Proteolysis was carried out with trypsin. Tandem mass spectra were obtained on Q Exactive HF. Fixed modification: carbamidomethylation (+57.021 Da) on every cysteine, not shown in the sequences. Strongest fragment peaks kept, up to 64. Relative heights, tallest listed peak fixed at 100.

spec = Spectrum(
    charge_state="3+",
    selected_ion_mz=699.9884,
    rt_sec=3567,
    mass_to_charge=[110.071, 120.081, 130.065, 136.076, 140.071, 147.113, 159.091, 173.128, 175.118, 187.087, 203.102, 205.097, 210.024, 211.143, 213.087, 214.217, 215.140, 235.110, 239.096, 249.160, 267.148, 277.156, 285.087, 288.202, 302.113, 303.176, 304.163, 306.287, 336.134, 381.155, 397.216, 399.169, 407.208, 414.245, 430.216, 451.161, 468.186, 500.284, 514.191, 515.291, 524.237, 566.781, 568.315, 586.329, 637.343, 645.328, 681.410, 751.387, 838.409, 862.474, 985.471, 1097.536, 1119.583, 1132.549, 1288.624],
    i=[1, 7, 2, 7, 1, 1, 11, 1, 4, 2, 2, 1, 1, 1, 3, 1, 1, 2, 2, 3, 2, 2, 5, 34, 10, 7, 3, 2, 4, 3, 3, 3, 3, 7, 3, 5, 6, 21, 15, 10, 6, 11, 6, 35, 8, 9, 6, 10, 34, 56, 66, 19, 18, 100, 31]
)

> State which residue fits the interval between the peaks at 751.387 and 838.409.
The residue matching the gap of 87.022 is serine (S), residue mass 87.032.

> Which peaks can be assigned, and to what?
175.118: y1 +R, 288.202: y2 +L, 500.284: y4 +PD, 637.343: y5 +H, 751.387: y6 +N, 838.409: y7 +S, 985.471: y8 +F, 1132.549: y9 +F, 566.781: y9++, 1288.624: y11 +GV, 213.087: b2-H2O, 399.169: b3-H2O, 514.191: b4-H2O, 203.102: a2, 205.097: int FG, 302.113: int WD, 304.163: int FGV, 336.134: int MFG, 451.161: int DMFG, 110.071: Imm-H, 120.081: Imm-F, 159.091: Imm-W

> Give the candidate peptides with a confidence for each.
ETWDMFGVFFSNHPDLR (very strong, 99%)

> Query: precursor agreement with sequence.
From the calculated m/z, 699.9878, an error of +0.9 ppm follows.